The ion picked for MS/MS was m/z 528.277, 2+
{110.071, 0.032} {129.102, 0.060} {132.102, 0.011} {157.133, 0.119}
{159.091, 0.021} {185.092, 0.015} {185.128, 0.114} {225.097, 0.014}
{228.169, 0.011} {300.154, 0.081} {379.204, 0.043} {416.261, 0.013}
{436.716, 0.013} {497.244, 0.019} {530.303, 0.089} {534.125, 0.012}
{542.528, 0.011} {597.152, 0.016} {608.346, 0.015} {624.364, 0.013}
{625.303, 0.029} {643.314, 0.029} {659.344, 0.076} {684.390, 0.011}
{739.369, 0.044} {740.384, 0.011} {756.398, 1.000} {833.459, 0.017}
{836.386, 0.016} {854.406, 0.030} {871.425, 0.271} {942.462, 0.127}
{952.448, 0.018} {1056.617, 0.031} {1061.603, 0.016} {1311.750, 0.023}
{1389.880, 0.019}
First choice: LADPENRQL (confident)
PTMs: none
Calculated mass: 1054.5407 Da
Explained intensity: 81%
Bonds covered: 7 of 8
Source protein: Beta-1-syntrophin (SNTB1, Q13884)
Protein positions: 257-265
Order not shown by the fragments: R7-Q8
Peak annotations:
y1: 132.102
a2: 157.133
b2: 185.128
b3: 300.154
y3: 416.261
internal PENR: 497.244
y4: 530.303
internal PENRQ: 625.303
y5: 659.344
y6-NH3: 739.369
y6: 756.398
y7-NH3: 854.406
y7: 871.425
y8: 942.462

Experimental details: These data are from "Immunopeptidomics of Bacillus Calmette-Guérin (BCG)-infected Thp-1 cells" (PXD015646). Conditions of this sample: organism: Homo sapiens infected with Mycobacterium bovis BCG; strain: THP-1; material: macrophage-like cells (PMA-differentiated); treatment: infection with BCG-GFP; extract: HLA class I-bound peptides (W6/32 immunoprecipitation); fraction: pooled even HPLC fractions. The samples were not digested with a protease. Analysis was carried out on Orbitrap Fusion Lumos.